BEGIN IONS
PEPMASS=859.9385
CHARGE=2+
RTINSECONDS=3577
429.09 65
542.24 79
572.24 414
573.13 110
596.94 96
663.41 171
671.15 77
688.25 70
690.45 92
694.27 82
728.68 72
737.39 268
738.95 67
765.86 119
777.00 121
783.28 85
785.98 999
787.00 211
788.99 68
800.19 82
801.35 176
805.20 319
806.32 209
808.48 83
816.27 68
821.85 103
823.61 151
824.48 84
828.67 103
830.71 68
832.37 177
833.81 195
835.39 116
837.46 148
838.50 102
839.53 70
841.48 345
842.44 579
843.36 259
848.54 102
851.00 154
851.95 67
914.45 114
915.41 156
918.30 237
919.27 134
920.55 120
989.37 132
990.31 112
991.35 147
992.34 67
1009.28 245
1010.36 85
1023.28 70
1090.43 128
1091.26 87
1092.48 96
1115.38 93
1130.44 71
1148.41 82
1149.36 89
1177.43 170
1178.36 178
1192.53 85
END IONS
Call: LLSDLSTAIDEEDVAK
Assignment confidence: fairly confident, 90%
PTMs: none; Bond coverage: 6 of 15; Measured neutral mass: 1717.862 Da; Order not fixed by the main ion series: L1-D4, D10-K16
Ion assignments: 429.09: b4; 542.24: b5; 783.28: b8-H2O; 801.35: b8; 805.20: y7; 806.32: y7 M+1; 851.00: parent-H2O++; 914.45: b9; 918.30: y8; 919.27: y8 M+1; 989.37: y9; 1090.43: y10; 1091.26: y10 M+1; 1130.44: a11; 1177.43: y11

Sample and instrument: Proteins were cut into peptides with trypsin. MS2 fragmentation method: CID. Low-resolution MS/MS; allow 0.5 m/z on fragment masses.